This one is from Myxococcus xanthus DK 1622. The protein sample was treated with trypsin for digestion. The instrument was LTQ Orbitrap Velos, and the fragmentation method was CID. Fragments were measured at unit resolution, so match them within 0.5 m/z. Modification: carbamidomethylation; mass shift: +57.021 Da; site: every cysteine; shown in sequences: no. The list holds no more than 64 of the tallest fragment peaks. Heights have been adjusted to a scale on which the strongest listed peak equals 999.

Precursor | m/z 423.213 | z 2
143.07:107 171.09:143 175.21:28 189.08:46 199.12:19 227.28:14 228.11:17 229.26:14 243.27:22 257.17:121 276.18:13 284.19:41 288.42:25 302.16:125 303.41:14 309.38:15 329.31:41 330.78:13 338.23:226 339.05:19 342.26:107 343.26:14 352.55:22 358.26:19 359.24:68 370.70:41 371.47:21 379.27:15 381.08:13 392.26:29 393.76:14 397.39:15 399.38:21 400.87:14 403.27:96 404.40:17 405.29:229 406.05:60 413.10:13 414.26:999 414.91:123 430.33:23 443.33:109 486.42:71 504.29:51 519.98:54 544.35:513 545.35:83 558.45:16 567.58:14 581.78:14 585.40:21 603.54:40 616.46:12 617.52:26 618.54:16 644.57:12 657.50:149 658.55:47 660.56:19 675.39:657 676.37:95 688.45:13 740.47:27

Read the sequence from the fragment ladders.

Precursor m/z 423.213, charge 2+, neutral mass 844.411 Da.

y ladder, read from the C-terminal end, beginning with water plus a proton (19.018):
y2 243.27: +224.25 = a gap, perhaps H + S
y3 342.26: +98.99 = V
y4 443.33: +101.07 = T
y5 544.35: +101.02 = T
y6 675.39: +131.04 = M
MH+ exceeds the last y ion by 170.03, corresponding to a gap, perhaps A + V, or G + L/I

Reading from the N-terminal end, the b series starts at a proton (1.007):
b2 171.09: +170.08 = a gap, perhaps A + V, or G + L/I
b3 302.16: +131.07 = M
b4 403.27: +101.11 = T
b5 504.29: +101.02 = T
b7 740.47: +236.18 = a gap, perhaps H + V
The gap from the last b ion to the whole peptide (MH+, less water) is 86.94, which corresponds to S

From b 740.47, y 243.27 and the neutral mass: 137.31 = H

Result: {170.08}MTTVHS, incomplete where a mass is shown.

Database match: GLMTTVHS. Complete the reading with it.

The gap of 170.08 is GL, calculated 170.106.
Its calculated mass is 844.411 Da, and the precursor gives 844.411.

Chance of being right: 0.99
Ions assigned: a2 143.07, b2 171.09, y2 243.27, b3-H2O 284.19, b3 302.16, y6^2 338.23, y3 342.26, b4 403.27, b4 13C 404.40, prec-H2O^2 414.26, y4 443.33, b5-H2O 486.42, b5 504.29, y5 544.35, y5 13C 545.35, b6-H2O 585.40, y6 675.39, y6 13C 676.37, b7 740.47